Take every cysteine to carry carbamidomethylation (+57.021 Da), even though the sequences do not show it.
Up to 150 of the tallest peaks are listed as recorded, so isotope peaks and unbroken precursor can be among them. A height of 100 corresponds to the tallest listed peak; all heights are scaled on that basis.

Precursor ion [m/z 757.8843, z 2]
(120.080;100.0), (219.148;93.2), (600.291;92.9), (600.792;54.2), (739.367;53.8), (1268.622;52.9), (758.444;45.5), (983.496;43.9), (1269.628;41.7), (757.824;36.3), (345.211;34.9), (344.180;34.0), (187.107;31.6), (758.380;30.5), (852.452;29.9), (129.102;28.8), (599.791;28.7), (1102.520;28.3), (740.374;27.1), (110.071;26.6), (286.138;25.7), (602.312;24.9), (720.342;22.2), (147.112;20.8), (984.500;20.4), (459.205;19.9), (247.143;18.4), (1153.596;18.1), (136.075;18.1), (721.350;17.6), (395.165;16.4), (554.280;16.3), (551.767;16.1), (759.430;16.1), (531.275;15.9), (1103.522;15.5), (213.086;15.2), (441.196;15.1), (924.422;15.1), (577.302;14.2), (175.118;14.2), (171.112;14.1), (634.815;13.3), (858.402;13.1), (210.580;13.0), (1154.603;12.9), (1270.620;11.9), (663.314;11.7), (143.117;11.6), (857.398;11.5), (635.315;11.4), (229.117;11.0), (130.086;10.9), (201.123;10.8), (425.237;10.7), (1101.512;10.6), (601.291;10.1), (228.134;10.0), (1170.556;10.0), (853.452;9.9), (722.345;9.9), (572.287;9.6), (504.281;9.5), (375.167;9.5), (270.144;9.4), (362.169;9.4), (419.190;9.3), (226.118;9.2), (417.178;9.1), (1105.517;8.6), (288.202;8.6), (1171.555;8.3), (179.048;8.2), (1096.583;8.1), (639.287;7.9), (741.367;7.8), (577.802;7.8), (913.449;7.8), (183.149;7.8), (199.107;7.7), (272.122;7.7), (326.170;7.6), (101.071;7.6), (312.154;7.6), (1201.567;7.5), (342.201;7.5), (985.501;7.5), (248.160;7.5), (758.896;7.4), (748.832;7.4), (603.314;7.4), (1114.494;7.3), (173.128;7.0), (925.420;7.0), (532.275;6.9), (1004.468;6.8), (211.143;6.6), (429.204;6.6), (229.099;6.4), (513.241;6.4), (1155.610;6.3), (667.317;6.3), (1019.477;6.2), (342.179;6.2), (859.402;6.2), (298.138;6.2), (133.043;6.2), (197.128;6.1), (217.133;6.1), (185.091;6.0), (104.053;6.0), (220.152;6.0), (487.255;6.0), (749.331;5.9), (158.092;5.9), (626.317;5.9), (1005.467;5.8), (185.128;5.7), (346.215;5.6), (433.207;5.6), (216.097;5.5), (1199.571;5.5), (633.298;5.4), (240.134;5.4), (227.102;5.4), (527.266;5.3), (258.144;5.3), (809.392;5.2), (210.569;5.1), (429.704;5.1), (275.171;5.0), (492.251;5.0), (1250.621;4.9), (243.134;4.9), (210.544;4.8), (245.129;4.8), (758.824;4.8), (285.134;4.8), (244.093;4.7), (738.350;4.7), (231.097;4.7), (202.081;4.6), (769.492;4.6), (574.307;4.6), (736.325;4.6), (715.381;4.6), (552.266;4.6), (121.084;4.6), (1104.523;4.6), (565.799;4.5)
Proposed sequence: FVDGLMIHAGEPTK
How sure: 0.99
Mods: none; Elemental formula: C68H107N17O20S; Precursor mass error: -3.9 ppm; Bonds covered: 11 of 13; Source protein: 40S ribosomal protein S3 (LOC116301252, A0A6P8IHX1); Protein positions: 152-165; Neutral mass: 1513.754 Da
Fragment assignments: 147.112 -> y1 | 248.160 -> y2 | 345.211 -> y3 | 531.275 -> y5 | 602.312 -> y6 | 739.367 -> y7 | 852.452 -> y8 | 983.496 -> y9 | 492.251 -> y9²⁺ | 1096.583 -> y10 | 1153.596 -> y11 | 577.302 -> y11²⁺ | 1268.622 -> y12 | 634.815 -> y12²⁺ | 247.143 -> b2 | 362.169 -> b3 | 419.190 -> b4 | 663.314 -> b6 | 913.449 -> b8 | 1170.556 -> b11 | 129.102 -> y1-H2O | 130.086 -> y1-NH3 | 1250.621 -> y12-H2O | 219.148 -> a2 | 635.315 -> a6 | 143.117 -> internal-GL-CO | 171.112 -> internal-GL | 199.107 -> internal-PT | 227.102 -> internal-EP | 245.129 -> internal-LM | 272.122 -> internal-VDG | 286.138 -> internal-DGL | 395.165 -> internal-HAGE | 417.178 -> internal-DGLM | 104.053 -> immonium M | 110.071 -> immonium H | 120.080 -> immonium F | 121.084 -> immonium F+i | 220.152 -> a2+i | 346.215 -> y3+i | 532.275 -> y5+i | 577.802 -> y11²⁺+i | 603.314 -> y6+i | 740.374 -> y7+i | 853.452 -> y8+i | 984.500 -> y9+i | 985.501 -> y9+2i | 1154.603 -> y11+i | 1155.610 -> y11+2i | 1171.555 -> b11+i | 1269.628 -> y12+i | 1270.620 -> y12+2i

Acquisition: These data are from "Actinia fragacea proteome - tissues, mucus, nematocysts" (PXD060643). The sample is from Actinia fragacea. For digestion, trypsin was used. The instrument was Q Exactive HF.